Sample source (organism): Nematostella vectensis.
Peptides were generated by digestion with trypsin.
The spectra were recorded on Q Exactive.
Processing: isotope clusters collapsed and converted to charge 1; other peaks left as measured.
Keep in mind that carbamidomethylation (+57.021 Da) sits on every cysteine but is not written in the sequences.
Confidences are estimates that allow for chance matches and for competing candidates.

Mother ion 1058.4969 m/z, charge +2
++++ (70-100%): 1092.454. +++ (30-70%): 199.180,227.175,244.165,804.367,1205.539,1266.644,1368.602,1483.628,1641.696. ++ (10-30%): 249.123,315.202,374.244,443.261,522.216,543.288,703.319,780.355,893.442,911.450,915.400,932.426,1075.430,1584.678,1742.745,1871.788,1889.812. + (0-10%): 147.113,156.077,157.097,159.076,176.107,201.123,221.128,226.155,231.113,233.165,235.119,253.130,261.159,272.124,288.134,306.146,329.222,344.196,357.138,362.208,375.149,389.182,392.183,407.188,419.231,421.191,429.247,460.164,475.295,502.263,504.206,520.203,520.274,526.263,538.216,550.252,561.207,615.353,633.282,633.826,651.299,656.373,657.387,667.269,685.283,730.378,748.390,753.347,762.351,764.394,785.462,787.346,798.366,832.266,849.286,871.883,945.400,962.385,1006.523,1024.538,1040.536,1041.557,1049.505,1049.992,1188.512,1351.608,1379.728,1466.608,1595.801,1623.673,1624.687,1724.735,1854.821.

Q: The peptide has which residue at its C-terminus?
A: That is lysine (K).

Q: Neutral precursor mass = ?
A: 2114.979 Da [(m/z − 1.00728) × 2].

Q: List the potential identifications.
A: IIFTGTDYLCQTCNNAPK
Certainty: 99%

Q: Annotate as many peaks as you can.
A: 147.113 [y1+]; 244.165 [y2+]; 315.202 [y3+]; 429.247 [y4+]; 543.288 [y5+]; 703.319 [y6+]; 804.367 [y7+]; 932.426 [y8+]; 1092.454 [y9+]; 1205.539 [y10+]; 1368.602 [y11+]; 1483.628 [y12+]; 1584.678 [y13+]; 1641.696 [y14+]; 1742.745 [y15+]; 871.883 [y15++]; 1889.812 [y16+]; 227.175 [b2+]; 374.244 [b3+]; 475.295 [b4+]; 748.390 [b7+]; 911.450 [b8+]; 1024.538 [b9+]; 226.155 [y2-H2O+]; 526.263 [y5-NH3+]; 787.346 [y7-NH3+]; 915.400 [y8-NH3+]; 1075.430 [y9-NH3+]; 538.216 [y9-NH3++]; 1188.512 [y10-NH3+]; 1466.608 [y12-NH3+]; 1724.735 [y15-H2O+]; 1871.788 [y16-H2O+]; 615.353 [b6-H2O+]; 730.378 [b7-H2O+]; 893.442 [b8-H2O+]; 1006.523 [b9-H2O+]; 1854.821 [b16-H2O+]; 199.180 [a2+]; 159.076 [int(TG)]; 221.128 [int(FT-CO)]; 231.113 [int(FT-H2O)]; 233.165 [int(IF-CO)]; 249.123 [int(FT)]; 261.159 [int(IF)]; 288.134 [int(FTG-H2O)]; 306.146 [int(FTG)]; 344.196 [int(IFT-H2O)]; 362.208 [int(IFT)]; 375.149 [int(TGTD)]; 392.183 [int(DYL)]; 419.231 [int(IFTG)]; 460.164 [int(CNNA)]